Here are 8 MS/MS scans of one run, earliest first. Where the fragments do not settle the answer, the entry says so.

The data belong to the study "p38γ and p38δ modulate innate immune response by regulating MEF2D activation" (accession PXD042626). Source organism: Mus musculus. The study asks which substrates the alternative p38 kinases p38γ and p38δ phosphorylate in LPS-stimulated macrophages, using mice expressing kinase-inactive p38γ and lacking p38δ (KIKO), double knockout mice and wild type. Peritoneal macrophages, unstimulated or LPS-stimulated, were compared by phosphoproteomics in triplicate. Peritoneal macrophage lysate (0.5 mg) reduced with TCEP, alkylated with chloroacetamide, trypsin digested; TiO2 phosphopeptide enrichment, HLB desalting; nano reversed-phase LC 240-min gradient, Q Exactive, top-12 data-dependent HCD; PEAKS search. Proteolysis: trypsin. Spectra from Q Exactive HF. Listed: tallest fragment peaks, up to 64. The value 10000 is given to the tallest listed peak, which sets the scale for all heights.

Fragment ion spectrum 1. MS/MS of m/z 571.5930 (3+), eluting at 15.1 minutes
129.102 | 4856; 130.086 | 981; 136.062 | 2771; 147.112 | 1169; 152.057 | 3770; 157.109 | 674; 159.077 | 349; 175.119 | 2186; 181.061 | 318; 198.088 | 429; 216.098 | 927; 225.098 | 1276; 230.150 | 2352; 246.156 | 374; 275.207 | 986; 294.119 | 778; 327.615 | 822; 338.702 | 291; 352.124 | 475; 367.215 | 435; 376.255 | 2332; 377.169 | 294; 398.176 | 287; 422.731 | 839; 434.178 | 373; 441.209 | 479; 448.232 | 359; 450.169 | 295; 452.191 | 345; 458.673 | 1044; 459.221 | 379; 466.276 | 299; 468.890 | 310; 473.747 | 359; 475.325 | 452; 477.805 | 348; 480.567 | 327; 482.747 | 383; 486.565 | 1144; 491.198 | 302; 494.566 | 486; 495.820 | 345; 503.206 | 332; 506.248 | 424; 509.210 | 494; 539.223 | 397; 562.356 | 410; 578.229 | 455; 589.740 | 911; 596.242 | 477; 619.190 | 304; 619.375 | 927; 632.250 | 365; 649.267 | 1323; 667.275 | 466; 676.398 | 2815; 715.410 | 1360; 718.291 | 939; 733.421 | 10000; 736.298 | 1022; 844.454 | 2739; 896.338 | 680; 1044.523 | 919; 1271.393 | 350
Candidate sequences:
#1 ASS[Phospho]HSSQSQGGGSVTKK [40%]
#2 ASSHS[Phospho]SQSQGGGSVTKK [30%]
#3 ASSHSS[Phospho]QSQGGGSVTKK [20%]
#4 AS[Phospho]SHSSQSQGGGSVTKK [5%]
The fragments leave the site open.
From protein: Prelamin-A/C (Lmna, P48678)
Labelled peaks (top candidate): 129.102 -> y1-18; 130.086 -> y1-17; 147.112 -> y1; 159.077 -> b2; 198.088 -> SQ-18 internal; 216.098 -> SQ internal; 225.098 -> HS internal; 230.150 -> TK internal; 275.207 -> y2; 338.702 -> y7(2+); 367.215 -> y8(2+); 376.255 -> y3; 422.731 -> y9-17(2+); 452.191 -> b5-98; 475.325 -> y4; 539.223 -> b6-98; 562.356 -> y5; 619.190 -> b6-18; 619.375 -> y6; 667.275 -> b7-98; 676.398 -> y7; 715.410 -> y8-18; 733.421 -> y8; 844.454 -> y9-17

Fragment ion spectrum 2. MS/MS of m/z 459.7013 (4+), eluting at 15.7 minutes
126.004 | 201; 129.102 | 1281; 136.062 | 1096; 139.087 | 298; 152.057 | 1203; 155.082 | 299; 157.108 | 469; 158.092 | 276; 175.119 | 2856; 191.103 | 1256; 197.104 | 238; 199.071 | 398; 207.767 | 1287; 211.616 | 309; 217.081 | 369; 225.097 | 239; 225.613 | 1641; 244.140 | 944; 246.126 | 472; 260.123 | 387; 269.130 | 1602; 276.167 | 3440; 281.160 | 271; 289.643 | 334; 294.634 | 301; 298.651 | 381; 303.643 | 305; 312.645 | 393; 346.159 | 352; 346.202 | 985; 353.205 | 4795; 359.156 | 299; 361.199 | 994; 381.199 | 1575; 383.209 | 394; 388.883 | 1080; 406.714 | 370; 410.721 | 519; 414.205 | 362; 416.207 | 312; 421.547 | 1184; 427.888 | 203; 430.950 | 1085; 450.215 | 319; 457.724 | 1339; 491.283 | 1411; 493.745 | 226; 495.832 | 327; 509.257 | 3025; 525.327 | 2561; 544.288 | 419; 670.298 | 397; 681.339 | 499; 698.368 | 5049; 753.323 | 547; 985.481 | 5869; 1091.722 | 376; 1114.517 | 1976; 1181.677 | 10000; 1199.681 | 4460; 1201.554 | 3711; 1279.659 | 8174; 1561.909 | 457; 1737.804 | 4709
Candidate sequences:
#1 RSHS[Phospho]SSEASEHRETR [90%]
#2 RSHSS[Phospho]SEASEHRETR [10%]
The fragments leave the site open.
Modified residues: phosphorylation on S4 | Explained intensity: 44% | From protein: AHNAK nucleoprotein 2 (Ahnak2, A0A7N9VR94)
Labelled peaks (top candidate): 157.108 -> y1-18; 158.092 -> y1-17; 175.119 -> y1; 191.103 -> b3(2+); 197.104 -> SH-28 internal; 199.071 -> SE-18 internal; 217.081 -> SE internal; 225.097 -> SH internal; 225.613 -> b4-98(2+); 244.140 -> b2; 269.130 -> b5-98(2+); 276.167 -> y2; 281.160 -> y4(2+); 312.645 -> b6-98(2+); 353.205 -> a3; 381.199 -> b3; 414.205 -> y6(2+); 450.215 -> b4-98; 457.724 -> y7(2+); 544.288 -> y4-17; 681.339 -> y5-17; 698.368 -> y5; 753.323 -> b7-98; 985.481 -> y8; 1114.517 -> y9; 1201.554 -> y10

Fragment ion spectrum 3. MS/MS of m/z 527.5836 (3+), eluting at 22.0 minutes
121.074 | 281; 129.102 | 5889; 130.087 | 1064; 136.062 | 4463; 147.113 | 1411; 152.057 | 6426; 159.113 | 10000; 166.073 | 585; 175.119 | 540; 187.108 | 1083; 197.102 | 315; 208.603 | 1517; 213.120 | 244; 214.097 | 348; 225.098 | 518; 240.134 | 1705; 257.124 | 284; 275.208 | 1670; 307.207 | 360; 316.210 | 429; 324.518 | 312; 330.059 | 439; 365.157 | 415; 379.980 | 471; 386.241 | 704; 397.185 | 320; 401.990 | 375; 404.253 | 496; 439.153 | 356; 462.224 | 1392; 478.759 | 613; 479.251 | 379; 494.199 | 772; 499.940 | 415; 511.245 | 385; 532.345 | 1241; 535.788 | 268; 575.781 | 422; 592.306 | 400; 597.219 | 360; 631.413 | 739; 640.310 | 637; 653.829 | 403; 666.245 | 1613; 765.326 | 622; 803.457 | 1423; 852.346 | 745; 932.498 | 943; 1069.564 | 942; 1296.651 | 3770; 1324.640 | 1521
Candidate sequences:
#1 SVS[Phospho]ASHEGDVKEKK [75%]
#2 SVSAS[Phospho]HEGDVKEKK [20%]
The fragments leave the site open.
From protein: Delta(14)-sterol reductase LBR (Lbr, Q3U9G9)
Labelled peaks (top candidate): 129.102 -> y1-18; 130.087 -> y1-17; 147.113 -> y1; 159.113 -> a2; 187.108 -> b2; 197.102 -> SH-28 internal; 225.098 -> SH internal; 275.208 -> y2; 307.207 -> y5-18(2+); 316.210 -> y5(2+); 386.241 -> y3-18; 404.253 -> y3; 532.345 -> y4; 631.413 -> y5; 803.457 -> y7; 852.346 -> b9-98; 932.498 -> y8; 1069.564 -> y9; 1296.651 -> y12-98

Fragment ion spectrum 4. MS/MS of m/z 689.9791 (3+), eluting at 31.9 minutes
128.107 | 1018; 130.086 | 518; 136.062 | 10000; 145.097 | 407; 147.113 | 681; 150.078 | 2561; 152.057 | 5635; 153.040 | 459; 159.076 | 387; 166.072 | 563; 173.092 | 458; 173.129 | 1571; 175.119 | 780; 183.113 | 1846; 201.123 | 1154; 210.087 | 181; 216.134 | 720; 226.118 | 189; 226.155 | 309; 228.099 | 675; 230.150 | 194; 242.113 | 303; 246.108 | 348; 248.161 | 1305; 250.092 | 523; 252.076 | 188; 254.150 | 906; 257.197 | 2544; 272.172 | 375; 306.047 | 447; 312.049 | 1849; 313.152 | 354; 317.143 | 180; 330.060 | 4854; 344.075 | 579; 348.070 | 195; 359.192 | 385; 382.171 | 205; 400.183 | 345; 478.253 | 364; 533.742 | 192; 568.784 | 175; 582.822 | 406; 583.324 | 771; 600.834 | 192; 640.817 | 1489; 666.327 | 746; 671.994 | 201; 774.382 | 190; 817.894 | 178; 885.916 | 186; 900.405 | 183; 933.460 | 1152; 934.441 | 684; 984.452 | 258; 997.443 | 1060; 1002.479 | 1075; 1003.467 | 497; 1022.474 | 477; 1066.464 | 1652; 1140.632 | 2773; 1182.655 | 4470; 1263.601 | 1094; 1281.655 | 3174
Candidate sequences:
#1 VTASSAATSKS[Phospho]PSM[Oxidation]STTETK [85%]
#2 something unlisted [15%]
Modified residues: phosphorylation on S11 and oxidation on M14 | Explained intensity: 18% | From protein: Calpastatin (Cast, P51125)
Labelled peaks: 130.086 -> y1-17; 147.113 -> y1; 173.129 -> a2; 183.113 -> b2-18; 201.123 -> b2; 230.150 -> y2-18; 248.161 -> y2; 254.150 -> b3-18; 359.192 -> b4; 478.253 -> y4; 533.742 -> y10-98(2+); 666.327 -> y6; 900.405 -> y8; 997.443 -> y9; 1066.464 -> y10-98

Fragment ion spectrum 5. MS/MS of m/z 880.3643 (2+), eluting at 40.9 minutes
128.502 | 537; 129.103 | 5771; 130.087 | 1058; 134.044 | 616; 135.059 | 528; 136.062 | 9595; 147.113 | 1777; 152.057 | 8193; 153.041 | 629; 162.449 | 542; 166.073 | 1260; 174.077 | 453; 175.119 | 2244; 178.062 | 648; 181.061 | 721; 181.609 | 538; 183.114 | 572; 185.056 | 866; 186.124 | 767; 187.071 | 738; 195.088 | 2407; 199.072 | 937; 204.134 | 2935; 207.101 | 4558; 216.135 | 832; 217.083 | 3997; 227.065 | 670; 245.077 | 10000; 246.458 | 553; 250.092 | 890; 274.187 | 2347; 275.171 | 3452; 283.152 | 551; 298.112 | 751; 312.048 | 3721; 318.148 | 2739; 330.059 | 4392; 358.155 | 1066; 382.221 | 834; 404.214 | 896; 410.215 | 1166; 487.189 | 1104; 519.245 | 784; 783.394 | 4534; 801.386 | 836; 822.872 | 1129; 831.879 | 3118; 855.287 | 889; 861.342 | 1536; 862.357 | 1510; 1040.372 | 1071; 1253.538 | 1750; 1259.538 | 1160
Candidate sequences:
#1 SKGHYEVT[Phospho]GSDDEAGK [55%]
#2 SKGHYEVTGS[Phospho]DDEAGK [30%]
#3 something unlisted [15%]
The fragments leave the site open.
From protein: AHNAK nucleoprotein (Ahnak, E9Q616)
Labelled peaks (top candidate): 129.103 -> y1-18; 130.087 -> y1-17; 147.113 -> y1; 186.124 -> y2-18; 204.134 -> y2; 216.135 -> b2; 275.171 -> y3; 382.221 -> a4; 404.214 -> y4; 410.215 -> b4; 519.245 -> y5; 801.386 -> b7

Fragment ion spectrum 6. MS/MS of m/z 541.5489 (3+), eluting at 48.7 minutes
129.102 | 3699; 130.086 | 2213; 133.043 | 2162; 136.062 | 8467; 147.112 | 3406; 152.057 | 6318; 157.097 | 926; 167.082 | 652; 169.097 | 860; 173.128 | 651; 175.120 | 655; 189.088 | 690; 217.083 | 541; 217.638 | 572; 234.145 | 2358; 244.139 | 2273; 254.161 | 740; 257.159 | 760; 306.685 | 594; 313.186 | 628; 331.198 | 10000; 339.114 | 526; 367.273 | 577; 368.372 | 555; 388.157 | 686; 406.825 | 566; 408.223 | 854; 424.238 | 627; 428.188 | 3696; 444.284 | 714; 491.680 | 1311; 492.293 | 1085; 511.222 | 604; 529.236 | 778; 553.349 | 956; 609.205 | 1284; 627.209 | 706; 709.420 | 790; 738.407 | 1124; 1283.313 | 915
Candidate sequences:
#1 RSS[Phospho]DTC[Carbamidomethyl]GS[Phospho]PALPSK [90%]
#2 RS[Phospho]SDTC[Carbamidomethyl]GS[Phospho]PALPSK [5%]
The fragments leave the site open.
Modified residues: phosphorylation on S3, carbamidomethylation on C6 and phosphorylation on S8 | Explained intensity: 57% | From protein: Amyloid beta A4 precursor protein-binding family B member 1-interacting protein (Apbb1ip, Q8R5A3)
Labelled peaks (top candidate): 129.102 -> y1-18; 130.086 -> y1-17; 133.043 -> imm(C(cam)); 147.112 -> y1; 157.097 -> y3-18(2+); 169.097 -> PA internal; 189.088 -> DT-28 internal; 217.083 -> DT internal; 234.145 -> y2; 244.139 -> b2; 306.685 -> y6(2+); 313.186 -> y3-18; 331.198 -> y3; 428.188 -> b4-98; 444.284 -> y4; 529.236 -> b5-98; 609.205 -> b5-18; 627.209 -> b5; 738.407 -> y8-98

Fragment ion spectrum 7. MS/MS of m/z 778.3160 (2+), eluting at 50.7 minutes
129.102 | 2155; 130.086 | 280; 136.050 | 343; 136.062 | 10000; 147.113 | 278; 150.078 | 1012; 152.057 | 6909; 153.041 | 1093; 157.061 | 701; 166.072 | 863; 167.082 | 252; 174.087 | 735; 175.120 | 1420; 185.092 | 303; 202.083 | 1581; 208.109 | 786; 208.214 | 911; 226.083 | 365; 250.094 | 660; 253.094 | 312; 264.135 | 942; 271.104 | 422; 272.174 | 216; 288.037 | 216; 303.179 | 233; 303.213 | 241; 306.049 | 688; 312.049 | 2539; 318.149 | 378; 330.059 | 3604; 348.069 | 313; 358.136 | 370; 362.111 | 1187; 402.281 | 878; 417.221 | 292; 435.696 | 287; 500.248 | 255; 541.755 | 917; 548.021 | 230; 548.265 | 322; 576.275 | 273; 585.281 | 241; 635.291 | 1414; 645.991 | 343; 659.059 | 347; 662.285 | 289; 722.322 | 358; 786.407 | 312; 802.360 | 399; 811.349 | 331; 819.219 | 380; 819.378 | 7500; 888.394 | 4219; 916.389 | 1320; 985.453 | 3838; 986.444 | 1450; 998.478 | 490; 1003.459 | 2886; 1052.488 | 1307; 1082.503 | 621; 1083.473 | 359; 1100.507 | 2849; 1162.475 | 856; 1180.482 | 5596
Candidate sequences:
#1 NSSSPPS[Phospho]PSSMNQR [85%]
#2 NSSS[Phospho]PPSPSSMNQR [10%]
The fragments leave the site open.
Modified residues: phosphorylation on S7 | Explained intensity: 39% | From protein: Interferon regulatory factor 2-binding protein 2 (Irf2bp2, E9Q1P8)
Labelled peaks (top candidate): 174.087 -> a2; 175.120 -> y1; 202.083 -> b2; 271.104 -> b3-18; 303.179 -> y2; 358.136 -> b4-18; 362.111 -> PPS[Phospho] internal; 417.221 -> y3; 541.755 -> y10-98(2+); 548.265 -> y4; 585.281 -> y11-98(2+); 635.291 -> y5; 722.322 -> y6; 802.360 -> y7-17; 819.378 -> y7; 888.394 -> y8-98; 985.453 -> y9-98; 1082.503 -> y10-98; 1162.475 -> y10-18; 1180.482 -> y10

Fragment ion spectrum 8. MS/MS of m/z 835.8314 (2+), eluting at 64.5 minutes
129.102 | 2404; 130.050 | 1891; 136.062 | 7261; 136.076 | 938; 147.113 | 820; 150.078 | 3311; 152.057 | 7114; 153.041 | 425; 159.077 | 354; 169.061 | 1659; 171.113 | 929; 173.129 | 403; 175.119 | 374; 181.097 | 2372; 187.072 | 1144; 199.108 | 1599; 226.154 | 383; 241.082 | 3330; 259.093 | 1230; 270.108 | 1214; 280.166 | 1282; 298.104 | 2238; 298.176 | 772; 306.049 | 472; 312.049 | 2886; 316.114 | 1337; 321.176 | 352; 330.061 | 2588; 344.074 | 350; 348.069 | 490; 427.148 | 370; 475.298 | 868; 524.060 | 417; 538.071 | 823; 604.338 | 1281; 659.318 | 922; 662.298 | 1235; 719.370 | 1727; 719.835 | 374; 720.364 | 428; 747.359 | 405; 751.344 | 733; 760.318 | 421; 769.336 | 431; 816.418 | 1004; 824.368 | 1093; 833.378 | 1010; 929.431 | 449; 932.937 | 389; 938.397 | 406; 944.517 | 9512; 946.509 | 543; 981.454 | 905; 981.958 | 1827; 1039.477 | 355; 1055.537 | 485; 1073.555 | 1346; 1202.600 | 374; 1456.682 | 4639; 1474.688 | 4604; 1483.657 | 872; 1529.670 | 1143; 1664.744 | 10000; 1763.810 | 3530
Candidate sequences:
#1 ASS[Phospho]RVS[Phospho]GGFPEDSSK [70%]
#2 AS[Phospho]SRVS[Phospho]GGFPEDSSK [10%]
#3 AS[Phospho]S[Phospho]RVSGGFPEDSSK [5%]
The fragments leave the site open.
From protein: Syntaxin-7 (Stx7, O70439)
Labelled peaks (top candidate): 129.102 -> y1-18; 147.113 -> y1; 159.077 -> b2; 321.176 -> y3; 662.298 -> y6